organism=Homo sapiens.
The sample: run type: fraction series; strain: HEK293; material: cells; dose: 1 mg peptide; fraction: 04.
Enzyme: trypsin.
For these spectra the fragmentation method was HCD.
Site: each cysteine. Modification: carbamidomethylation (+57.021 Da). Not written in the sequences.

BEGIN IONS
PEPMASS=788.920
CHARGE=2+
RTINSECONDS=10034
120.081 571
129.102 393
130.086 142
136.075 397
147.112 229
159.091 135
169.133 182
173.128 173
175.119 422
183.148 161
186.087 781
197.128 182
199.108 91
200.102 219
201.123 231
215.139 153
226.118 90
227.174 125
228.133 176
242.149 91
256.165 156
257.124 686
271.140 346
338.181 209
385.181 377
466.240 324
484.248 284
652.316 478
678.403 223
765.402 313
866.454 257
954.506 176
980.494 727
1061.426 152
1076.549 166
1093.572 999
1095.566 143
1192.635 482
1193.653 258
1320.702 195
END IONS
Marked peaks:
136.075	Y immonium
159.091	W immonium
175.119	y1
186.087	b2
197.128	int TL-H2O
200.102	int AQ
215.139	int TL
228.133	int QV
257.124	b3
271.140	int AAQ
338.181	y2
385.181	b4
466.240	y3
484.248	b5
652.316	y4
765.402	y5
866.454	y6
980.494	y7
1076.549	y8-NH3
1093.572	y8
1192.635	y9
1320.702	y10
Leading candidate: [Carbamyl]-AAAQVLNTLWQYR
Posterior probability: 90%
Next best: none close
PTMs: carbamylation on the N-terminus
Molecular formula: C71H109N21O20
Explained intensity: 70%
Backbone bonds with an ion: 11 of 12
Taxon: Homo sapiens
Measured neutral mass: 1575.825 Da